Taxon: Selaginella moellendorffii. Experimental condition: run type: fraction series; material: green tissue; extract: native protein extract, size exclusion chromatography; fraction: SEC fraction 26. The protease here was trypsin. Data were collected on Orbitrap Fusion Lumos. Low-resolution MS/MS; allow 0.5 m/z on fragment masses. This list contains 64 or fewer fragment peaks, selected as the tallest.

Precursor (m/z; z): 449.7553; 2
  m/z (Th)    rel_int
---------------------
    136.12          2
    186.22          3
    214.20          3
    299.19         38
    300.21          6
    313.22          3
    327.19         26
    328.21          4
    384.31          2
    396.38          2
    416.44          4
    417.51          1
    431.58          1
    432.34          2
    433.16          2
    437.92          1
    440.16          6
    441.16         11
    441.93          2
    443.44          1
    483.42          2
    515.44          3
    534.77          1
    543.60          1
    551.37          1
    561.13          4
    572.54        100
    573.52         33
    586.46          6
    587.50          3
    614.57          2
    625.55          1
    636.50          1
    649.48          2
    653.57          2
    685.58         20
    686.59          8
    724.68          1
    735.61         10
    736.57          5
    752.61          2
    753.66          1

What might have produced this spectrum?
YYGVGIVK, near certain

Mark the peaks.
299.19 -> a2, 327.19 -> b2, 384.31 -> b3, 416.44 -> y4, 417.51 -> y4 M+1, 441.16 -> prec-H2O++, 515.44 -> y5, 572.54 -> y6, 573.52 -> y6 M+1, 735.61 -> y7, 736.57 -> y7 M+1

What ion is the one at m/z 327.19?
m/z 327.19 = b2; the first 2 residues (YY), charge 1+.